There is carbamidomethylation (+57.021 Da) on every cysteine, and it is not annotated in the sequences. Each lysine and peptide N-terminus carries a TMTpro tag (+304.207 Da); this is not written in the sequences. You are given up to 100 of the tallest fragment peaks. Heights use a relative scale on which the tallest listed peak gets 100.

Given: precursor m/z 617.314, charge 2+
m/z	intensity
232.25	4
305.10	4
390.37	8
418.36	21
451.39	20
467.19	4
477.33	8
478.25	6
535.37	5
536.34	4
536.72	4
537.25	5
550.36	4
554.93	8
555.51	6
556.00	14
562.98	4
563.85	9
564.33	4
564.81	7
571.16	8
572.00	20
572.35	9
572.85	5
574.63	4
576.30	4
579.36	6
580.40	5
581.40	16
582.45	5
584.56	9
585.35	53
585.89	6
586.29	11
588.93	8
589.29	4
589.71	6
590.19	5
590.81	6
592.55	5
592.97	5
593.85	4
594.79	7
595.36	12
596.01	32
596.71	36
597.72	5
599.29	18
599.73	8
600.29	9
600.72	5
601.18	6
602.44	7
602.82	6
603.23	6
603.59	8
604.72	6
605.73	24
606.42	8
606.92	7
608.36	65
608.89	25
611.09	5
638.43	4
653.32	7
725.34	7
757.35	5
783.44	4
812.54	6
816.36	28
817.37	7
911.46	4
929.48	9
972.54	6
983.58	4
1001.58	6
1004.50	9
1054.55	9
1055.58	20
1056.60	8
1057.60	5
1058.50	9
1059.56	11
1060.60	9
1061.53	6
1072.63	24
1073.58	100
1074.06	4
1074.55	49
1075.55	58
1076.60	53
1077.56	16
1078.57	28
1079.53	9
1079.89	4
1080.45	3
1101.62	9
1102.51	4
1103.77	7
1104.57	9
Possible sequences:
1. LYGSSCSR	99%
Elemental formula: C45[13C]7H85N13[15N]2O17S; Matched intensity: 16%; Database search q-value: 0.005; Protein match: Terminal uridylyltransferase 7 (TUT7, Q5VYS8); Protein positions: 338-345; Observed mass: 1232.613 Da; Order taken from the database: none
Assignments: 390.37: a1, 418.36: b1, 581.40: b2, 582.45: b2 iso1, 608.36: precursor-H2O²⁺, 638.43: b3, 653.32: y6, 812.54: b5, 816.36: y7, 817.37: y7 iso1, 972.54: b6, 1059.56: b7, 1060.60: b7 iso1

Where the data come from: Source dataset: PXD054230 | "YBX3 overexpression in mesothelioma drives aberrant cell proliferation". The specimen is from Homo sapiens. Cleavage enzyme: trypsin. Setup: Orbitrap Fusion Lumos, CID. Fragment m/z values are accurate only to about 0.5.